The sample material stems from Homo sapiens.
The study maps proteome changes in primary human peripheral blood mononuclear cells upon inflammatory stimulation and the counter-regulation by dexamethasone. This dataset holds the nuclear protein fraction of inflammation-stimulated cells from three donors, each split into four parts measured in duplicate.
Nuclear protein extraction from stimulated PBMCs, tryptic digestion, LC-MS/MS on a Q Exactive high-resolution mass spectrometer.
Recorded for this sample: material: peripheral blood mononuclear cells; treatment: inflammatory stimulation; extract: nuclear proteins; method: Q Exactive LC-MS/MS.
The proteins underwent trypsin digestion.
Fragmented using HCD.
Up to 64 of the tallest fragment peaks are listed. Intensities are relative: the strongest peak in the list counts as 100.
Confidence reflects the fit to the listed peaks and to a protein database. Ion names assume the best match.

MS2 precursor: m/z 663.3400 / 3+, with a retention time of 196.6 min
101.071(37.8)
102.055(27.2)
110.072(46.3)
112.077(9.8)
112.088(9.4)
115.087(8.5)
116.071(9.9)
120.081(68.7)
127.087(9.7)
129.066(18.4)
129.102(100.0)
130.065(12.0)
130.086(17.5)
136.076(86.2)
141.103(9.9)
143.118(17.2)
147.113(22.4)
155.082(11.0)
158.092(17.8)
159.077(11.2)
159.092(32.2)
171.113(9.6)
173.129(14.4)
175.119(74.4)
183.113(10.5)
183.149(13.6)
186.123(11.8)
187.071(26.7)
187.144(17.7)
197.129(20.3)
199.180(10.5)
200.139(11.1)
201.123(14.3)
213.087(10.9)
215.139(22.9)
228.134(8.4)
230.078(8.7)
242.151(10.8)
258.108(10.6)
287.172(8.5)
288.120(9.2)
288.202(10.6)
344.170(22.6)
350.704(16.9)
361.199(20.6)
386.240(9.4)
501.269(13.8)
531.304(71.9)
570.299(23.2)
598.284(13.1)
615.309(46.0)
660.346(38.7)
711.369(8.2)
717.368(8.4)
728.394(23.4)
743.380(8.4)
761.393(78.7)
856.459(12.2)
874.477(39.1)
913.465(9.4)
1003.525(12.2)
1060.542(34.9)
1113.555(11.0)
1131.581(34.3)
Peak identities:
y1 +R: 175.119
y2 +W: 361.199
y4 +GI: 531.304
y5 +E: 660.346
y6 +T: 761.393
y7 +L: 874.477
y8 +E: 1003.525
y9 +G: 1060.542
y10 +A: 1131.581
b2 +TG: 159.077
b3 +K: 287.172
b4 +V: 386.240
b5 +D: 501.269
b6 +N: 615.309
b7 +I: 728.394
b8 +Q: 856.459
b11 +AGE: 1113.555
y1-NH3: 158.092
y2-NH3: 344.170
y6-H2O: 743.380
b6-NH3: 598.284
b7-NH3: 711.369
int AG: 129.066
int GI-CO: 143.118
int GI: 171.113
int GK: 186.123
int GE: 187.071
int LT-CO: 187.144
int LT-H2O: 197.129
int NI-CO: 200.139
int LT: 215.139
int NI: 228.134
int DN: 230.078
int IQ: 242.151
int AGE: 258.108
int TEG: 288.120
immonium Q: 101.071
immonium E: 102.055
immonium R-NH3: 112.088
immonium W: 159.092
First choice: TGKVDNIQAGELTEGIWR at M+1
P(correct): 0.85
Lower-ranked matches: other (prob. 0.15)
PTMs: none | Cleavages seen: 15 of 17 | Protein's organism: Homo sapiens | Order taken from the database: T1-G2, G15-I16